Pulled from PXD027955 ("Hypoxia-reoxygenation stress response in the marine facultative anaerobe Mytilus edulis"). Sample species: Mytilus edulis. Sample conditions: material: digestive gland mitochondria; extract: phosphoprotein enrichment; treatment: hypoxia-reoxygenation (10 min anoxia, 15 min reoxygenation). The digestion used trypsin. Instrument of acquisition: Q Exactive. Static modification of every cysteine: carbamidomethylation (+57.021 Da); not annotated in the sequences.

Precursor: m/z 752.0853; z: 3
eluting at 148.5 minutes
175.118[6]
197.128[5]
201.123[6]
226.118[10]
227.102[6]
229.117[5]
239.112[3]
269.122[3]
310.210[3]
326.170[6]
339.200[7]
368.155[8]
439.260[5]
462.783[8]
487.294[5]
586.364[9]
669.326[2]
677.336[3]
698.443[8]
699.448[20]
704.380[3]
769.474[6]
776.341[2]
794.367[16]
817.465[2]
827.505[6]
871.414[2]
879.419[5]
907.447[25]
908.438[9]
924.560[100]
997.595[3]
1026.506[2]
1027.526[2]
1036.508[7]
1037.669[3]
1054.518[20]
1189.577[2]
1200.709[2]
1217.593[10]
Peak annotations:
175.12 → y1
201.12 → internal-SL
226.12 → internal-PQ
227.10 → internal-EP
239.11 → b2
339.20 → internal-IPQ
368.16 → b3
462.78 → y8++
487.29 → y4
586.36 → y5
699.45 → y6
794.37 → b7
827.51 → y7
907.45 → b8
924.56 → y8
1036.51 → b9-H2O
1054.52 → b9
1189.58 → a10
1200.71 → y10
1217.59 → b10
Leading candidate: THEPESLLFYIPQLVQALR
Certainty: high
Precursor error: +8.1 ppm
Intensity explained: 78%
Backbone bonds with an ion: 12 of 18
Observed mass: 2253.234 Da
Residues whose order the peaks leave open: T1-H2, P4-L7, Q16-L18